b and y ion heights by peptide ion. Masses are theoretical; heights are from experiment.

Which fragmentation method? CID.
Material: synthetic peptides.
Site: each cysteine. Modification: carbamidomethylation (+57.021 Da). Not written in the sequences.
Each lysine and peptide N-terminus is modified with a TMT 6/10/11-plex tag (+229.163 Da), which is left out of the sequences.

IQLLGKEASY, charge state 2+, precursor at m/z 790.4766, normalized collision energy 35
620.91 : 1.000 <b7 2+>
656.42 : 0.883 <b8 2+>
619.35 : 0.833 <y9 2+>
754.50 : 0.683 <b5>
697.48 : 0.667 <b4>
699.94 : 0.667 <b9 2+>
883.47 : 0.617 <y6>
584.40 : 0.433 <b3>
556.38 : 0.417 <b6 2+>
1237.70 : 0.417 <y9>
471.31 : 0.383 <b2>
996.56 : 0.383 <y7>
343.25 : 0.350 <b1>
1109.64 : 0.317 <y8>
555.32 : 0.150 <y8 2+>
826.45 : 0.117 <y5>
442.24 : 0.033 <y6 2+>
469.19 : 0.033 <y4>
498.78 : 0.033 <y7 2+>
1111.76 : 0.033 <b6>
340.15 : 0.017 <y3>

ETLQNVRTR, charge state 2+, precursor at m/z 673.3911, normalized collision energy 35
573.34 : 1.000 <b3>
586.34 : 1.000 <b8 2+>
359.21 : 0.625 <b1>
494.29 : 0.562 <y8 2+>
987.57 : 0.438 <y8>
1171.66 : 0.438 <b8>
815.45 : 0.375 <b5>
701.40 : 0.312 <b4>
914.51 : 0.312 <b6>
460.26 : 0.250 <b2>
535.81 : 0.250 <b7 2+>
645.38 : 0.250 <y5>
276.17 : 0.188 <y2>
432.27 : 0.188 <y3>
531.34 : 0.188 <y4>
886.52 : 0.188 <y7>
1070.62 : 0.188 <b7>
443.76 : 0.125 <y7 2+>
773.44 : 0.125 <y6>

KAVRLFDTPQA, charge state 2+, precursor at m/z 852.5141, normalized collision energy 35
644.91 : 1.000 <b7 2+>
807.99 : 0.230 <b10 2+>
587.43 : 0.080 <b1>
1288.81 : 0.080 <b7>
695.43 : 0.060 <b8 2+>
1117.60 : 0.040 <y10>
1389.86 : 0.040 <b8>
315.17 : 0.030 <y3>
743.96 : 0.030 <b9 2+>
757.53 : 0.030 <b3>
416.21 : 0.020 <y4>
658.47 : 0.020 <b2>
947.49 : 0.020 <y8>
513.86 : 0.010 <b5 2+>
559.30 : 0.010 <y10 2+>
678.31 : 0.010 <y6>
913.63 : 0.010 <b4>
1046.56 : 0.010 <y9>

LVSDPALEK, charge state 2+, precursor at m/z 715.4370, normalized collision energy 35
786.49 : 1.000 <y5>
644.38 : 0.980 <b4>
988.55 : 0.120 <y7>
343.25 : 0.110 <b1>
376.28 : 0.100 <y1>
442.32 : 0.100 <b2>
1087.62 : 0.090 <y8>
1054.60 : 0.060 <b8>
505.32 : 0.050 <y2>
529.35 : 0.050 <b3>
618.40 : 0.040 <y3>
901.52 : 0.040 <y6>
925.56 : 0.030 <b7>
812.47 : 0.020 <b6>
689.44 : 0.010 <y4>

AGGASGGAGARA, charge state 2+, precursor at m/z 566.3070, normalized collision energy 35
521.78 : 1.000 <b11 2+>
831.41 : 0.410 <y11>
486.29 : 0.310 <b4>
758.40 : 0.280 <b8>
815.42 : 0.230 <b9>
687.36 : 0.220 <b7>
886.46 : 0.170 <b10>
502.27 : 0.160 <y6>
301.21 : 0.150 <b1>
559.29 : 0.140 <y7>
646.33 : 0.130 <y8>
774.39 : 0.120 <y10>
630.34 : 0.090 <b6>
358.23 : 0.080 <b2>
415.25 : 0.080 <b3>
717.36 : 0.080 <y9>
573.32 : 0.050 <b5>
374.21 : 0.030 <y4>
317.19 : 0.020 <y3>
416.21 : 0.020 <y11 2+>
445.25 : 0.020 <y5>
246.16 : 0.010 <y2>
280.15 : 0.010 <y7 2+>
387.70 : 0.010 <y10 2+>

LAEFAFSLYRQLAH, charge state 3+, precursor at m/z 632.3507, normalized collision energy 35
870.49 : 1.000 <b13 2+>
834.97 : 0.290 <b12 2+>
761.44 : 0.110 <b5>
778.43 : 0.100 <b11 2+>
624.36 : 0.080 <y5>
543.33 : 0.060 <b3>
787.42 : 0.060 <y6>
690.40 : 0.040 <b4>
714.40 : 0.040 <b10 2+>
567.81 : 0.030 <y9 2+>
603.32 : 0.030 <y10 2+>
741.38 : 0.030 <y12 2+>
900.51 : 0.030 <y7>
1108.62 : 0.030 <b8>
494.27 : 0.020 <y8 2+>
776.90 : 0.020 <y13 2+>
908.51 : 0.020 <b6>
987.54 : 0.020 <y8>
995.54 : 0.020 <b7>
227.11 : 0.010 <y2>
343.25 : 0.010 <b1>
414.29 : 0.010 <b2>
450.76 : 0.010 <y7 2+>
676.86 : 0.010 <y11 2+>